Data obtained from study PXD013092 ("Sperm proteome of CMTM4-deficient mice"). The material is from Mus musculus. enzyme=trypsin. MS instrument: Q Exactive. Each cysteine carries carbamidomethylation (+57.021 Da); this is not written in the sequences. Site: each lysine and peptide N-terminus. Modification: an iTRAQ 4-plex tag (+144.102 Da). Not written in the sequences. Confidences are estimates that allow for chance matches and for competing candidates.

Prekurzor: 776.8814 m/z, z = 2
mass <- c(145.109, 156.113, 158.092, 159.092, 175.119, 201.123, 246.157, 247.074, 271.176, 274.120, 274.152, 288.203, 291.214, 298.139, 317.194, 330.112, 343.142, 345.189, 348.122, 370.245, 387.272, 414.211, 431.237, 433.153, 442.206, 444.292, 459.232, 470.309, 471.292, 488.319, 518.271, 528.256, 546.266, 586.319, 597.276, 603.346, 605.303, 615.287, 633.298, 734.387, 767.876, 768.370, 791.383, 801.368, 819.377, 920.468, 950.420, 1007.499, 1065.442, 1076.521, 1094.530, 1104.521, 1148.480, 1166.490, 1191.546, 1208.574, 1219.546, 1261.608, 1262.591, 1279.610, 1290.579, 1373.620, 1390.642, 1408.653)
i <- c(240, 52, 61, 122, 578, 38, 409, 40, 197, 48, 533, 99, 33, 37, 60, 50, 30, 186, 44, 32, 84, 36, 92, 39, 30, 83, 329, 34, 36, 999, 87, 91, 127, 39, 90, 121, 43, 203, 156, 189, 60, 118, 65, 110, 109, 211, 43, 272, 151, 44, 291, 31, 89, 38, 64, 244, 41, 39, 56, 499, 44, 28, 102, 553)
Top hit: EANSSWMDTVIR (prob. 99%)
PTMs: only the fixed ones; Chemical formula: C63[13C]3H105N18[15N]O22S; Calculated monoisotopic mass: 1551.7473 Da; Share of listed intensity explained: 87%; Cleavages seen: 11 of 11; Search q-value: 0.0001; From protein: Dihydrolipoyllysine-residue acetyltransferase component of pyruvate dehydrogenase complex, mitochondrial (Dlat, Q8BMF4); Organism: Mus musculus; Peptide ends: one end was not made by the enzyme; Residues the ladder does not order: none
Matched peaks: [(175.12, "y(1)"), (288.20, "y(2)"), (387.27, "y(3)"), (488.32, "y(4)"), (603.35, "y(5)"), (734.39, "y(6)"), (920.47, "y(7)"), (1007.50, "y(8)"), (1094.53, "y(9)"), (1208.57, "y(10)"), (1279.61, "y(11)"), (274.15, "b(1)"), (345.19, "b(2)"), (459.23, "b(3)"), (546.27, "b(4)"), (633.30, "b(5)"), (819.38, "b(6)"), (950.42, "b(7)"), (1065.44, "b(8)"), (1166.49, "b(9)"), (158.09, "y(1)-NH3"), (271.18, "y(2)-NH3"), (370.25, "y(3)-NH3"), (470.31, "y(4)-H2O"), (471.29, "y(4)-NH3"), (586.32, "y(5)-NH3"), (1076.52, "y(9)-H2O"), (1191.55, "y(10)-NH3"), (1261.61, "y(11)-H2O"), (1262.59, "y(11)-NH3"), (442.21, "b(3)-NH3"), (528.26, "b(4)-H2O"), (615.29, "b(5)-H2O"), (801.37, "b(6)-H2O"), (1148.48, "b(9)-H2O"), (246.16, "a(1)"), (317.19, "a(2)"), (431.24, "a(3)"), (518.27, "a(4)"), (605.30, "a(5)"), (791.38, "a(6)"), (767.88, "prec-H2O²⁺"), (768.37, "prec-NH3²⁺"), (201.12, "int TV"), (247.07, "int MD"), (274.12, "int SW"), (330.11, "int MDT-H2O"), (348.12, "int MDT"), (433.15, "int WMD"), (159.09, "Imm-W"), (145.11, "tag ion")]